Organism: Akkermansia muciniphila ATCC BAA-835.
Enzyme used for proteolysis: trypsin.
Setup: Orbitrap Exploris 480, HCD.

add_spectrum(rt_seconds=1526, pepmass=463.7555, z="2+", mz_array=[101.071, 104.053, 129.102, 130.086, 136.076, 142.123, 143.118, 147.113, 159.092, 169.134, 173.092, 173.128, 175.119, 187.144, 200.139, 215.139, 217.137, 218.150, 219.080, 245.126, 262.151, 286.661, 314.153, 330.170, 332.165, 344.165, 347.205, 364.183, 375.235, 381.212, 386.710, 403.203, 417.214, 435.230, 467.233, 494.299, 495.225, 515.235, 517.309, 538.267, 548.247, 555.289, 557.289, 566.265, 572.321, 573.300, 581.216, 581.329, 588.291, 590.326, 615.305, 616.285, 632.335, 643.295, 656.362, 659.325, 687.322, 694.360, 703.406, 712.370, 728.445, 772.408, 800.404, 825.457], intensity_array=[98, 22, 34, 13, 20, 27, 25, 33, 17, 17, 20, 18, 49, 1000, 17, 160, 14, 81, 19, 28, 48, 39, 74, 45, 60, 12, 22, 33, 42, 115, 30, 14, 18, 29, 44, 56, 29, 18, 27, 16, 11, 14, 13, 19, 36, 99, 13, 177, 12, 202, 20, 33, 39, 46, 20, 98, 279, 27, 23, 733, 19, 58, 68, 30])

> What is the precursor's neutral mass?
Neutral mass = 2 × (m/z − 1.00728) = 925.496 Da.

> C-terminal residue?
K, that is, lysine.

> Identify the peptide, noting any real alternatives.
1. TIMSLYAK: 0.99

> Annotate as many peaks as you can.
[(147.113, "y1"), (218.150, "y2"), (381.212, "y3"), (494.299, "y4"), (581.329, "y5"), (712.370, "y6"), (825.457, "y7"), (215.139, "b2"), (129.102, "y1-H2O"), (130.086, "y1-NH3"), (200.139, "y2-H2O"), (364.183, "y3-NH3"), (694.360, "y6-H2O"), (187.144, "a2"), (219.080, "MS internal"), (314.153, "IMS-H2O internal"), (332.165, "IMS internal"), (495.225, "MSLY internal"), (104.053, "M immonium"), (136.076, "Y immonium")]
Probably mixed in: GWRDTAIQSLSR, 3+, precursor 463.91. Ions: y1 175.119, y2 262.151, y3 375.235, b4 515.235, y5 590.326, b5 616.285, b6 687.322, y6 703.406, b7 800.404